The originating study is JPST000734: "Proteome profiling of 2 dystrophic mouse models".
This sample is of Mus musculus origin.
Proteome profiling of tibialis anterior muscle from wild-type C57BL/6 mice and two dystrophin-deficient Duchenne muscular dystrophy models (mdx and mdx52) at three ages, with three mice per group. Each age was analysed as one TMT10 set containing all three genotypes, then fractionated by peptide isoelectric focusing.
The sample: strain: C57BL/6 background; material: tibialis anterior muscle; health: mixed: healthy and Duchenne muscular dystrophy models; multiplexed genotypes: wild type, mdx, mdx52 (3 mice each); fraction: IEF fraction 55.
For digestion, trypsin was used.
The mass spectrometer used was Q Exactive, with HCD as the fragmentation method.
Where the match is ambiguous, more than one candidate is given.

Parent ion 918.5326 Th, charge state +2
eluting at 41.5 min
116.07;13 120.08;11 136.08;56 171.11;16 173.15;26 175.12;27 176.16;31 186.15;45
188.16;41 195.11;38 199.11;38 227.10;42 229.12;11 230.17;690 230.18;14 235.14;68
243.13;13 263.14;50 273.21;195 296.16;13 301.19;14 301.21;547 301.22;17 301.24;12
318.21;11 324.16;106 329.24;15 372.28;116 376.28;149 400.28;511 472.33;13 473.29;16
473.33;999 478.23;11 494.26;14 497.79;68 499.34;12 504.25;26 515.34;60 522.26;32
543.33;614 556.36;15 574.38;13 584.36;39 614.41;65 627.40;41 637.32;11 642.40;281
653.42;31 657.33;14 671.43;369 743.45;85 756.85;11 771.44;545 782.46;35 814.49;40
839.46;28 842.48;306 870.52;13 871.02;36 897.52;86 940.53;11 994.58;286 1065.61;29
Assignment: (+229.16)-AVE(+14.02)VEAPPEPTPK(+229.16) (confidence 90%)
Elemental formula: C78[13C]8H140N16[15N]2O25
Precursor mass error: +3.3 ppm
Intensity explained: 90%
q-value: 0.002
Protein: Titin (Ttn, A2ASS6)
Position in protein: 12775-12787
Precursor neutral mass: 1835.051 Da
Residues the ladder does not order: P8-E9
Labelled peaks:
116.07;13[?] 120.08;11[?] 136.08;56[?] 171.11;16[int(PT-CO)] 173.15;26[?] 175.12;27[?] 176.16;31[?] 186.15;45[?]
188.16;41[?] 195.11;38[int(PP)] 199.11;38[int(PT)] 227.10;42[int(PE)] 229.12;11[int(VE)] 230.17;690[cleaved tag] 230.18;14[?] 235.14;68[?]
243.13;13[int(VE(+14.02))] 263.14;50[?] 273.21;195[a1] 296.16;13[int(PTP)] 301.19;14[?] 301.21;547[b1] 301.22;17[?] 301.24;12[?]
318.21;11[?] 324.16;106[int(PPE)] 329.24;15[?] 372.28;116[a2] 376.28;149[y1] 400.28;511[b2] 472.33;13[?] 473.29;16[?]
473.33;999[y2] 478.23;11[?] 494.26;14[?] 497.79;68[y7^2] 499.34;12[?] 504.25;26[?] 515.34;60[a3] 522.26;32[int(PPEPT)]
543.33;614[b3] 556.36;15[y3-H2O] 574.38;13[y3] 584.36;39[?] 614.41;65[a4] 627.40;41[?] 637.32;11[?] 642.40;281[b4]
653.42;31[y4-H2O] 657.33;14[?] 671.43;369[y4] 743.45;85[a5] 756.85;11[?] 771.44;545[b5] 782.46;35[y5-H2O] 814.49;40[a6]
839.46;28[?] 842.48;306[b6] 870.52;13[?] 871.02;36[?] 897.52;86[y6] 940.53;11[?] 994.58;286[y7] 1065.61;29[y8]